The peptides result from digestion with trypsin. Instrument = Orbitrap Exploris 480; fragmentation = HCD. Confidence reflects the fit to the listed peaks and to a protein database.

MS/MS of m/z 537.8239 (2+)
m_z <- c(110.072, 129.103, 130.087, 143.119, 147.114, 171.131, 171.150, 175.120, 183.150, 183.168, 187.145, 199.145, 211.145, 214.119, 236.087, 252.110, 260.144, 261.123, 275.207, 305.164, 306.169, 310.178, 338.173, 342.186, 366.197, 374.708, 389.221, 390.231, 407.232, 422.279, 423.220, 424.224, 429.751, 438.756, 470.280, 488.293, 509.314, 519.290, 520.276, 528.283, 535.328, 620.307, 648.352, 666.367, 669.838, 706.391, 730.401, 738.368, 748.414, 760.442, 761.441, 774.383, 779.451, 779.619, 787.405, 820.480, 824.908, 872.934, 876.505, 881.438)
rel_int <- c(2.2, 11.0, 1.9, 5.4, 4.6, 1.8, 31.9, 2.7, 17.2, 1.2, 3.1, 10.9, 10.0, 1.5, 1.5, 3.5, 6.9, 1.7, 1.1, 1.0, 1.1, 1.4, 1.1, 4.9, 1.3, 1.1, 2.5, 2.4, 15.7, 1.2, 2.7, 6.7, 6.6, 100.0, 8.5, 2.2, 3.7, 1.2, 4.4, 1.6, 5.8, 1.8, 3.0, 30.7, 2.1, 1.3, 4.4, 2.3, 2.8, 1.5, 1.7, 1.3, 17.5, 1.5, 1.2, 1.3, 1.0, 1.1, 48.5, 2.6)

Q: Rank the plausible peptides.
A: VVPIMKPYK [0.99]

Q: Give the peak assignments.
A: {"147.114": "y1", "310.178": "y2", "407.232": "y3", "535.328": "y4", "666.367": "y5", "779.451": "y6", "390.231": "y6^2", "876.505": "y7", "438.756": "y7^2", "488.293": "y8^2", "199.145": "b2", "129.103": "y1-H2O", "130.087": "y1-NH3", "389.221": "y3-H2O", "171.150": "a2", "183.150": "int(PI-CO)", "211.145": "int(PI)", "260.144": "int(MK)", "261.123": "int(PY)", "342.186": "int(PIM)", "470.280": "int(PIMK)", "730.401": "int(PIMKPY)"}

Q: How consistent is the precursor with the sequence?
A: Compared with the calculated m/z (537.8226), the error amounts to +2.3 ppm.

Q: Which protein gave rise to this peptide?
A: 3-deoxy-D-arabinoheptulosonate-7-phosphate synthase (SAMN02745219_00384, A0A1M6BBX5, Desulfofundulus thermosubterraneus), residues 62 to 70; number of other genes with the same peptide: 1.